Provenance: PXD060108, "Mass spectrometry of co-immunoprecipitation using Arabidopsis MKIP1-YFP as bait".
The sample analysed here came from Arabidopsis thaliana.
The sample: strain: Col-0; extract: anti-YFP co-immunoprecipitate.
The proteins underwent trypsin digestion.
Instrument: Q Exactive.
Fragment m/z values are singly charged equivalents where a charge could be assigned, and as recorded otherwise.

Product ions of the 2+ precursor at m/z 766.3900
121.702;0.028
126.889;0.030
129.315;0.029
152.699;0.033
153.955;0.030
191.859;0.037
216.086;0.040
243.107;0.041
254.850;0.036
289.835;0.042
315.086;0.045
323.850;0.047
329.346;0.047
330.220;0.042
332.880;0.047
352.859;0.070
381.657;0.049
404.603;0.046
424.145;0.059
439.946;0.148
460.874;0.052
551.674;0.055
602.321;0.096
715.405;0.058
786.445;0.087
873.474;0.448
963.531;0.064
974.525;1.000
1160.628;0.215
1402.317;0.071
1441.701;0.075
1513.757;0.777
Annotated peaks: {"243.107": "b2", "602.321": "y5", "715.405": "y6", "786.445": "y7", "873.474": "y8", "974.525": "y9", "1160.628": "y11"}
Assignment: QNESVTSALNELAR
Confidence: confident, 99%
PTMs: none
Elemental formula: C62H106N20O25
Mass error: +1.1 ppm
Bond coverage: 7 of 13
Measured neutral mass: 1530.765 Da
Stretches of unproven order: Q1-N2, S4-V5, N10-R14